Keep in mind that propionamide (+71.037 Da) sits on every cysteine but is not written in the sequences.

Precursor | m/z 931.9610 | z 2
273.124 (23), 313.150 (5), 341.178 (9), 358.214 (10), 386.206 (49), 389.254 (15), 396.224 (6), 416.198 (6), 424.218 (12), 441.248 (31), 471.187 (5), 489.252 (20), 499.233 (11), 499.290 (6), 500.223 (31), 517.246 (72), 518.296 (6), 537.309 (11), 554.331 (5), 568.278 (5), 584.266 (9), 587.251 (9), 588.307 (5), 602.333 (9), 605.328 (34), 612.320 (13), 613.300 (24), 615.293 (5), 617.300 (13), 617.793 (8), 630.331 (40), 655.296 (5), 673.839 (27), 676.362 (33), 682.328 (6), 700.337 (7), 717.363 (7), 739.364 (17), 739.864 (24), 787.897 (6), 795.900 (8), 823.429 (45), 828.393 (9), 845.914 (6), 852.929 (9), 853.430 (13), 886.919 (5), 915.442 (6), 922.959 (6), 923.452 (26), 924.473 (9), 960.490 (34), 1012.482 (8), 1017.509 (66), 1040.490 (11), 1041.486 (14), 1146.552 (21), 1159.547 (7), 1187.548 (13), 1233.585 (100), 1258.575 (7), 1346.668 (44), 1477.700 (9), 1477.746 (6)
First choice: TGNLMISEGHFASETIR
Probability: 99%
PTMs: none
Chemical formula: C79H127N23O27S
Calculated monoisotopic mass: 1861.8992 Da
Matched intensity: 82%
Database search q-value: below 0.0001
Observed mass: 1861.907 Da
Identified fragments: 1233.585 [y11] | 517.246 [b5] | 1017.509 [y9] | 386.206 [b4] | 823.429 [y7] | 1346.668 [y12] | 630.331 [b6] | 960.490 [y8] | 605.328 [y5] | 676.362 [y6] | 500.223 [b5-NH3] | 673.839 [y12 2+] | 923.452 [precursor-NH3 2+] | 613.300 [b6-NH3] | 739.864 [y13 2+ isotope] | 273.124 [b3] | 1146.552 [y10] | 489.252 [a5] | 739.364 [y13 2+] | 389.254 [y3] | 1187.548 [b11] | 612.320 [b6-H2O] | 617.300 [y11 2+] | 853.430 [y15 2+ isotope] | 499.233 [b5-H2O] | 1040.490 [b10] | 358.214 [int(LMI)] | 852.929 [y15 2+] | 828.393 [b8-H2O] | 602.333 [a6] | 1477.700 [y13] | 795.900 [y14 2+] | 700.337 [b7-NH3] | 717.363 [b7] | 1258.575 [b12] | 922.959 [precursor-H2O 2+] | 518.296 [y4] | 416.198 [int(GNLM)] | 588.307 [y5-NH3]

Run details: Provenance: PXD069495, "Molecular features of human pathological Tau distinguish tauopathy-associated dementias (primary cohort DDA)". Sampled organism(s): Homo sapiens. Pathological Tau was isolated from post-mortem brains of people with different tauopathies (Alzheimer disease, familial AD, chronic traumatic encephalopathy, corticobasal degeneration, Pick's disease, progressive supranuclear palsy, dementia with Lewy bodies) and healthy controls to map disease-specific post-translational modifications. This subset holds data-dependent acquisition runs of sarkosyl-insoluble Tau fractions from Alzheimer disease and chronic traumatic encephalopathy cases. Recorded for this sample: material: cerebral cortex; clinical group: Alzheimer disease; extract: sarkosyl-insoluble fraction. Digestion enzyme: trypsin. The instrument in this experiment was timsTOF Pro.